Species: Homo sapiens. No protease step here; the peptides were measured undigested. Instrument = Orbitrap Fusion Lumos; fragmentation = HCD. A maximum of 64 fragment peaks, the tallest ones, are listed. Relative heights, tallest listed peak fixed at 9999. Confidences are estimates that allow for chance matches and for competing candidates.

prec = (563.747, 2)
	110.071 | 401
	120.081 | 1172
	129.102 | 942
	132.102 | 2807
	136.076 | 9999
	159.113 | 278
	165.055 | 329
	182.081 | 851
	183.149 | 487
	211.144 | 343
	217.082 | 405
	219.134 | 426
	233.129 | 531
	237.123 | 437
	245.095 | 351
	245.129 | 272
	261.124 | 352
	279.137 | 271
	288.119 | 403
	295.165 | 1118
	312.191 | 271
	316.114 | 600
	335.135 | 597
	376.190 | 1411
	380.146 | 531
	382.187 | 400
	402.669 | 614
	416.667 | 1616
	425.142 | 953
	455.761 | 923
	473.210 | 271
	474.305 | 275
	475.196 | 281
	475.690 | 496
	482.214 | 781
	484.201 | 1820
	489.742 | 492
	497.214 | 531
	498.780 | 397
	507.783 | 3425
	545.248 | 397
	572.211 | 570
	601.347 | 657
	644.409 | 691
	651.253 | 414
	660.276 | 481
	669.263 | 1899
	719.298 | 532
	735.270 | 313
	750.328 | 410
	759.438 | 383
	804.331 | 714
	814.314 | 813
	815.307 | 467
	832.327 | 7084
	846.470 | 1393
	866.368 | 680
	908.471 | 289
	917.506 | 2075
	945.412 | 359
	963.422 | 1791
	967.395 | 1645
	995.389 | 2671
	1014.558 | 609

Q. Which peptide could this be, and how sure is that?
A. YPFHDGDYL
Probability: 99%

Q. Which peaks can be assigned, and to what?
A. 132.102 -> y1 | 295.165 -> y2 | 719.298 -> y6 | 866.368 -> y7 | 963.422 -> y8 | 482.214 -> y8^2 | 261.124 -> b2 | 545.248 -> b4 | 660.276 -> b5 | 832.327 -> b7 | 416.667 -> b7^2 | 995.389 -> b8 | 945.412 -> y8-18 | 473.210 -> y8-18^2 | 814.314 -> b7-18 | 233.129 -> a2 | 804.331 -> a7 | 967.395 -> a8 | 245.129 -> int(PF) | 382.187 -> int(PFH) | 425.142 -> int(HDGD) | 497.214 -> int(PFHD) | 669.263 -> int(PFHDGD) | 110.071 -> imm H | 120.081 -> imm F | 136.076 -> imm Y
Probably mixed in: LPASDGLVSRL, charge 2, m/z 564.33; its peaks: 211.144 -> b2 | 474.305 -> y4 | 644.409 -> y6 | 759.438 -> y7 | 846.470 -> y8 | 917.506 -> y9 | 1014.558 -> y10